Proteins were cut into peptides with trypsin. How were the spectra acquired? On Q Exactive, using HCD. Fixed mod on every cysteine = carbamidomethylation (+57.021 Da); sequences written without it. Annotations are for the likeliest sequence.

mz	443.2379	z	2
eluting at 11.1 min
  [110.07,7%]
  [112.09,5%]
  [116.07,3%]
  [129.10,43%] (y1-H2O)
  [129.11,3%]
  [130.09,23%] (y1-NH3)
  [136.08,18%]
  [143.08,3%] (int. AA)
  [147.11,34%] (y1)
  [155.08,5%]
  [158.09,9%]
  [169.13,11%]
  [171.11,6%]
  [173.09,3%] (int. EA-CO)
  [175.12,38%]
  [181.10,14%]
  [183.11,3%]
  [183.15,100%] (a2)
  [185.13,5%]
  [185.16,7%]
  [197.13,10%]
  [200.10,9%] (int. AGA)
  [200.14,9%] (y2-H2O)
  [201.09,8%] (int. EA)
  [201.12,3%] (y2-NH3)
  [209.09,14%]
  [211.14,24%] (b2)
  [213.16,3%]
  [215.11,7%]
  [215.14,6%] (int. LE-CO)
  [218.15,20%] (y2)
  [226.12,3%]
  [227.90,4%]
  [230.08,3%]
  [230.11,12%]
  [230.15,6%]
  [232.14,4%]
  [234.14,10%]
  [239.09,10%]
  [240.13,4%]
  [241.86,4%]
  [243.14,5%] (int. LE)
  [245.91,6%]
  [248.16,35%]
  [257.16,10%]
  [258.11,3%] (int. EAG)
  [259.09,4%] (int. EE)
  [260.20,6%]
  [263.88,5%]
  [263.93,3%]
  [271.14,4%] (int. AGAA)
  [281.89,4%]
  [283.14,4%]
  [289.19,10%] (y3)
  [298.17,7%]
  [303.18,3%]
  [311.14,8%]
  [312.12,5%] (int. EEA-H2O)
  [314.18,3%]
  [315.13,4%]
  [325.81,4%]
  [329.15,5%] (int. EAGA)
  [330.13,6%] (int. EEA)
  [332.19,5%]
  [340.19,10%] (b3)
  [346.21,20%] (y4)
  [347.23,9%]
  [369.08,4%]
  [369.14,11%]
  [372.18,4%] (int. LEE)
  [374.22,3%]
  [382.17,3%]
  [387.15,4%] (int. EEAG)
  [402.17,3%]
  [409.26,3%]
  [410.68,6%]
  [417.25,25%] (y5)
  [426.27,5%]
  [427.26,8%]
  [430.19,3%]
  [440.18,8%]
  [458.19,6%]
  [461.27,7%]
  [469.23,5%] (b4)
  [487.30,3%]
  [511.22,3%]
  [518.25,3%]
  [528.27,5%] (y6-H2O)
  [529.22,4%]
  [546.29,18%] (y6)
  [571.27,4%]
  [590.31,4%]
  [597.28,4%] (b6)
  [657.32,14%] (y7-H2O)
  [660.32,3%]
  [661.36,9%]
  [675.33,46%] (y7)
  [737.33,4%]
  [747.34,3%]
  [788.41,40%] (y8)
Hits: {"PLEEAGAAK": "90%", "LPEEELR": "5%"}
More than one peptide fits the precursor and some of the fragments.
Mods: none
Molecular formula: C38H64N10O14
Calculated monoisotopic mass: 884.4603 Da
Error: +1.0 ppm
Explained intensity: 53%
Backbone bonds with an ion: 8 of 8
Neutral mass: 884.461 Da
Residues the ladder does not order: none